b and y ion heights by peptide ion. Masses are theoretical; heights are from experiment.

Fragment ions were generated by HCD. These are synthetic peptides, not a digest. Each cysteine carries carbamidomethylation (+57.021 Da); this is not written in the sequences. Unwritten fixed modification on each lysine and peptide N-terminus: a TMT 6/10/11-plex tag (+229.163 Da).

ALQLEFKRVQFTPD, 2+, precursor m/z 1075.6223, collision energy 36
(231.098;380) "y2"
(301.207;999) "b1"
(332.145;120) "y3"
(414.291;649) "b2"
(542.350;879) "b3"
(655.434;250) "b4"
(683.888;80) "y9(2+)"
(722.956;420) "b8(2+)"
(772.490;230) "b9(2+)"
(784.477;340) "b5"
(836.519;609) "b10(2+)"
(862.442;160) "y7"
(910.053;490) "b11(2+)"
(925.522;90) "y13(2+)"
(931.545;80) "b6"
(960.577;629) "b12(2+)"
(1366.768;200) "y9"
(1495.811;100) "y10"
(1608.895;140) "y11"

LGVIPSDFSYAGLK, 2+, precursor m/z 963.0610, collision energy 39
(343.254;190) "b1"
(376.276;290) "y1"
(400.276;410) "b2"
(489.360;90) "y2"
(499.344;999) "b3"
(546.381;260) "y3"
(612.428;569) "b4"
(617.418;190) "y4"
(709.481;10) "b5"
(780.482;80) "y5"
(796.513;10) "b6"
(867.514;70) "y6"
(911.540;120) "b7"
(1014.582;150) "y7"
(1058.608;20) "b8"
(1129.609;30) "y8"
(1145.640;30) "b9"
(1216.641;30) "y9"
(1308.704;20) "b10"
(1313.694;360) "y10"
(1379.741;20) "b11"
(1426.778;40) "y11"
(1436.762;10) "b12"
(1549.846;10) "b13"
(1582.868;20) "y13"

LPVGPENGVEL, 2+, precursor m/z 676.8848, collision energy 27
(132.102;67) "y1"
(261.145;366) "y2"
(343.254;400) "b1"
(360.213;67) "y3"
(531.277;33) "y5"
(539.375;766) "b3"
(596.397;466) "b4"
(757.373;33) "y7"
(814.394;100) "y8"
(822.492;366) "b6"
(936.535;200) "b7"
(993.557;632) "b8"
(1010.515;100) "y10"
(1092.625;999) "b9"

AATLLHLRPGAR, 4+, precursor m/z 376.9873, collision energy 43
(175.119;320) "y1"
(200.619;30) "y4(2+)"
(246.156;20) "y2"
(269.496;60) "y7(3+)"
(278.669;20) "y5(2+)"
(301.207;809) "b1"
(303.178;80) "y3"
(335.211;220) "y6(2+)"
(372.244;999) "b2"
(400.230;589) "y4"
(403.741;250) "y7(2+)"
(460.283;80) "y8(2+)"
(473.292;759) "b3"
(475.305;30) "b7(2+)"
(516.825;10) "y9(2+)"
(586.376;110) "b4"
(602.867;10) "y11(2+)"
(699.460;20) "b5"

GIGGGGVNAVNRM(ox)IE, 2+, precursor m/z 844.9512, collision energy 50
(148.060;50) "y1"
(261.145;40) "y2"
(287.192;989) "b1"
(400.276;270) "b2"
(457.297;160) "b3"
(514.319;200) "b4"
(571.340;250) "b5"
(628.362;999) "b6"
(641.365;30) "b12(2+)"
(727.430;400) "b7"
(841.473;500) "b8"
(912.510;190) "b9"
(1011.578;50) "b10"
(1125.621;30) "b11"